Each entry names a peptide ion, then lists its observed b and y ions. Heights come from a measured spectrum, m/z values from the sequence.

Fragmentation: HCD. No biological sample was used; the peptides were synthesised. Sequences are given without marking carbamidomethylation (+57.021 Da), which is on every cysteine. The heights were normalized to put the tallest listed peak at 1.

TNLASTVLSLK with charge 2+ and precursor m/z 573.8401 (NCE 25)
147.113 [0.04] = y1+ | 216.098 [1.00] = b2+ | 260.197 [0.03] = y2+
329.182 [0.44] = b3+ | 347.229 [0.11] = y3+ | 400.219 [0.13] = b4+
460.313 [0.07] = y4+ | 466.295 [0.04] = y9++ | 487.251 [0.02] = b5+
523.316 [0.02] = y10++ | 559.381 [0.06] = y5+ | 660.429 [0.15] = y6+
687.367 [0.01] = b7+ | 747.461 [0.86] = y7+ | 818.498 [0.92] = y8+
931.582 [0.64] = y9+ | 1045.625 [0.02] = y10+

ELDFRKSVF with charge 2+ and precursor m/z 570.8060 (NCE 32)
166.086 [0.94] = y1+ | 243.134 [0.12] = b2+ | 265.155 [0.16] = y2+
358.161 [0.04] = b3+ | 392.229 [0.27] = y6++ | 438.732 [0.16] = b7++
449.743 [0.16] = y7++ | 480.282 [0.03] = y4+ | 488.267 [0.25] = b8++
506.285 [0.25] = y8++ | 636.383 [0.14] = y5+ | 661.330 [0.07] = b5+
783.451 [0.43] = y6+ | 789.425 [0.14] = b6+ | 876.457 [0.15] = b7+
898.478 [1.00] = y7+ | 975.526 [0.12] = b8+ | 1011.562 [0.05] = y8+

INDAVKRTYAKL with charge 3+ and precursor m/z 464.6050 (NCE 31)
132.102 [0.14] = y1+ | 228.134 [0.18] = b2+ | 260.197 [0.11] = y2+
331.234 [0.04] = y3+ | 343.161 [0.03] = b3+ | 440.274 [0.03] = y7++
489.808 [0.06] = y8++ | 525.327 [0.17] = y9++ | 566.809 [0.03] = b10++
582.840 [0.36] = y10++ | 630.857 [0.12] = b11++ | 639.862 [1.00] = y11++
641.362 [0.06] = b6+ | 797.463 [0.03] = b7+ | 879.541 [0.06] = y7+
1049.647 [0.03] = y9+

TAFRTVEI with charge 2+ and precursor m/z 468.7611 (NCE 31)
132.102 [0.33] = y1+ | 173.092 [0.27] = b2+ | 261.145 [0.02] = y2+
289.158 [0.02] = b5++ | 338.692 [0.02] = b6++ | 403.214 [0.01] = b7++
476.262 [0.07] = b4+ | 577.309 [0.20] = b5+ | 617.362 [0.09] = y5+
676.378 [0.38] = b6+ | 764.430 [1.00] = y6+ | 805.420 [0.57] = b7+
835.467 [0.25] = y7+